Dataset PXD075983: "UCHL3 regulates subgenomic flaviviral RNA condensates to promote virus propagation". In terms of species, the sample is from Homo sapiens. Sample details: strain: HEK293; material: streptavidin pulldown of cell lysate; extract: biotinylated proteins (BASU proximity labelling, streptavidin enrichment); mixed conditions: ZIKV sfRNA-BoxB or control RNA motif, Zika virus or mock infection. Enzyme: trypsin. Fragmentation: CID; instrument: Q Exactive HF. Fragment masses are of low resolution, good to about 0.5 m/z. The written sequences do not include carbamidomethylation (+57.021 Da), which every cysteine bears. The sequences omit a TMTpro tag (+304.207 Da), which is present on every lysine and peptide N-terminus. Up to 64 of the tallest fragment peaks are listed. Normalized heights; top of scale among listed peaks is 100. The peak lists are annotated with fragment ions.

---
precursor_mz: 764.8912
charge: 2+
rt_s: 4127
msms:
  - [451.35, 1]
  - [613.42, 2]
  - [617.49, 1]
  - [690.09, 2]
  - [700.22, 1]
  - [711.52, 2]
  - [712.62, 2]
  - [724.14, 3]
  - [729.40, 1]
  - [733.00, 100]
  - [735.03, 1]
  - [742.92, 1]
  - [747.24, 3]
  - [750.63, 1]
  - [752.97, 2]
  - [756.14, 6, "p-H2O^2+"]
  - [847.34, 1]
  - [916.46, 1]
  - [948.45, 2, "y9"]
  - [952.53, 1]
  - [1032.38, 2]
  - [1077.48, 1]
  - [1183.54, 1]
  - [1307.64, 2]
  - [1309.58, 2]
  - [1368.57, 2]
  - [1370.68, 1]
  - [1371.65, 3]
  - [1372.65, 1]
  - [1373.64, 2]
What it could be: {"M(ox)ETFSPAVGNR": "90%"}
PTMs: oxidation on M1; Formula: C59[13C]7H106N16[15N]2O21S; Theoretical neutral mass: 1527.7676 Da; Precursor mass error: +0.1 ppm; Bond coverage: 1 of 10; Protein match: HAUS augmin-like complex subunit 6 (HAUS6, Q7Z4H7); Position in protein: 711-721; Species: Homo sapiens